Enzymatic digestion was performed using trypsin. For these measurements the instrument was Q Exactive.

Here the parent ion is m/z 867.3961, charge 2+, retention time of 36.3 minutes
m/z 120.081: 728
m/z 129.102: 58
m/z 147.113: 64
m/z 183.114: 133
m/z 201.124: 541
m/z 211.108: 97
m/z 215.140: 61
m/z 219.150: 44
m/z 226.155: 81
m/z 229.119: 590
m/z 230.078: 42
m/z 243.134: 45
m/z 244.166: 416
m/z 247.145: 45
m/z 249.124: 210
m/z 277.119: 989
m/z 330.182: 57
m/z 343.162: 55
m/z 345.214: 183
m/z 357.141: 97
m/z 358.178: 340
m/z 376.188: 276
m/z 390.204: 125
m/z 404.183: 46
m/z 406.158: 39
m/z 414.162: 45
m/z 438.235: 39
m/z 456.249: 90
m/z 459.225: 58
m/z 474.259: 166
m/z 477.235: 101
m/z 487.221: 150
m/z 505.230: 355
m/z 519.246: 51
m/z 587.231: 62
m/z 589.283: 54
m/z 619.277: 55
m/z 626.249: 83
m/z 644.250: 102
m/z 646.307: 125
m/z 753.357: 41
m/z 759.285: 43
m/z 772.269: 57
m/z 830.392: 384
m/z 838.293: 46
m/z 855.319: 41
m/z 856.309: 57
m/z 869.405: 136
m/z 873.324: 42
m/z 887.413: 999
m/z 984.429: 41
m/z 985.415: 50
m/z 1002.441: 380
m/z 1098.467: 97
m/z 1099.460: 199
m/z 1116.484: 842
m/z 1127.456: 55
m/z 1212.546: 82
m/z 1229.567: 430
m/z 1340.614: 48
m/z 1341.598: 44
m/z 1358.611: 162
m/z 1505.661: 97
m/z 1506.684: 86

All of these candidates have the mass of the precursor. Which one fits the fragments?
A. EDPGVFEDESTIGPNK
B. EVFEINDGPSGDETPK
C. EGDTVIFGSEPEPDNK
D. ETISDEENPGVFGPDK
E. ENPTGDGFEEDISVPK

Best fit: B
b and y ion matches: 1 for A, 15 for B, 3 for C, 1 for D and 2 for E.

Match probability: 99%
Assignments:
- 147.113: y1
- 244.166: y2
- 345.214: y3
- 474.259: y4
- 589.283: y5
- 646.307: y6
- 830.392: y8
- 887.413: y9
- 1002.441: y10
- 1116.484: y11
- 1229.567: y12
- 1358.611: y13
- 229.119: b2
- 376.188: b3
- 505.230: b4
- 129.102: y1-H2O
- 226.155: y2-H2O
- 456.249: y4-H2O
- 869.405: y9-H2O
- 985.415: y10-NH3
- 1098.467: y11-H2O
- 1099.460: y11-NH3
- 1212.546: y12-NH3
- 211.108: b2-H2O
- 358.178: b3-H2O
- 487.221: b4-H2O
- 984.429: b9-NH3
- 201.124: a2
- 477.235: a4
- 215.140: internal EI-CO
- 219.150: internal VF-CO
- 230.078: internal ND
- 243.134: internal EI
- 247.145: internal VF
- 249.124: internal FE-CO
- 277.119: internal FE
- 343.162: internal IND
- 357.141: internal DGPS
- 390.204: internal FEI
- 587.231: internal PSGDET
- 120.081: Imm-F